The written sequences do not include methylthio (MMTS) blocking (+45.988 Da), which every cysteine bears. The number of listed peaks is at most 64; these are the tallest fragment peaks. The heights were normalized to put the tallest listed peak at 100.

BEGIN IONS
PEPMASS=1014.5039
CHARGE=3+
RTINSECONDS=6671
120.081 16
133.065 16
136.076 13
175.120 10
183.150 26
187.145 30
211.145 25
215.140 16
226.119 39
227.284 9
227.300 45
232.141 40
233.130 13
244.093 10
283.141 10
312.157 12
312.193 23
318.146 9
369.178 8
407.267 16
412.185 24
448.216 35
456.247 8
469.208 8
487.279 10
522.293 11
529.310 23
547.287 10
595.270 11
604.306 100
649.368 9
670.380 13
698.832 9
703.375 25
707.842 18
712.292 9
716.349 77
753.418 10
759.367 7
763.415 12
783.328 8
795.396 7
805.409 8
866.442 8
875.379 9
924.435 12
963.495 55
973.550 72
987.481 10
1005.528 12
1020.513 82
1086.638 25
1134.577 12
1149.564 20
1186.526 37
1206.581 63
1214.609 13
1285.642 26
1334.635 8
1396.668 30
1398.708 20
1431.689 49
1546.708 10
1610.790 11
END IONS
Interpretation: TIPLPVDGPESLEFDPQGEGPYVGVTDGR
Match probability: 0.90
Formula: C135H205N33O47; Calculated monoisotopic mass: 3040.4666 Da; Mass error: +7.7 ppm; Intensity explained: 65%; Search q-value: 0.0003; Neutral mass: 3040.490 Da
Ions assigned: 175.120: y1, 232.141: y2, 448.216: y4, 547.287: y5, 604.306: y6, 703.375: y7, 866.442: y8, 963.495: y9, 1020.513: y10, 1149.564: y11, 1206.581: y12, 1334.635: y13, 1431.689: y14, 716.349: y14++, 1546.708: y15, 215.140: b2, 312.193: b3, 1610.790: b15, 707.842: y14-NH3++, 407.267: b4-H2O, 187.145: a2, 183.150: internal IP-CO, 211.145: internal IP, 226.119: internal PQ, 244.093: internal GEG, 283.141: internal PQG, 312.157: internal PVD, 318.146: internal GPY, 369.178: internal PVDG, 412.185: internal PQGE, 469.208: internal PQGEG, 522.293: internal PLPVD, 595.270: internal PVDGPE, 120.081: immonium F, 136.076: immonium Y

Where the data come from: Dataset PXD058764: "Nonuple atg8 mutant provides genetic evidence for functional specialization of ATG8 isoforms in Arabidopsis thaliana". The origin of the sample is Arabidopsis thaliana. The sample: strain: Col-0; material: seedlings, 7-day-old; extract: streptavidin pull-down of biotinylated proteins, on-bead trypsin digest. Digest: trypsin. These are HCD spectra acquired on Orbitrap Exploris 480.